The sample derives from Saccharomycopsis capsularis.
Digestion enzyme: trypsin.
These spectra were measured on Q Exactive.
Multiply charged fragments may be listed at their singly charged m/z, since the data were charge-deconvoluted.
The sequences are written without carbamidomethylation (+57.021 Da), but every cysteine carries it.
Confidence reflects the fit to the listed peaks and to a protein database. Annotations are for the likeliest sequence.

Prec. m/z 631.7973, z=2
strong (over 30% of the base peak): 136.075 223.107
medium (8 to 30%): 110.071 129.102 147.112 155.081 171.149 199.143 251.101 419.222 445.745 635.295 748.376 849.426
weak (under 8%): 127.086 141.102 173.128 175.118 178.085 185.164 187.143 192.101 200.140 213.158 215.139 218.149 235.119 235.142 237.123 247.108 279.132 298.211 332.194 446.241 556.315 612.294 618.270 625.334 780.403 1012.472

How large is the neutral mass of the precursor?
Taking the proton mass 1.00728 off the m/z and then multiplying by 2 gives 1261.580 Da.

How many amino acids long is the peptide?
The peptide has 11 residues.

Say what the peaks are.
147.112	y1 +K
218.149	y2 +A
332.194	y3 +N
419.222	y4 +S
635.295	y6 +TD
748.376	y7 +L
849.426	y8 +T
251.101	b2 +SY
129.102	y1-H2O
200.140	y2-H2O
618.270	y6-NH3
223.107	a2
187.143	int TL-CO
215.139	int TL
136.075	Imm-Y

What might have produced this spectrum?
SYYTLTDSNAK
Posterior probability: 99%

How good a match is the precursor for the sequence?
The theoretical m/z is 631.7986, which gives an error of -2.1 ppm.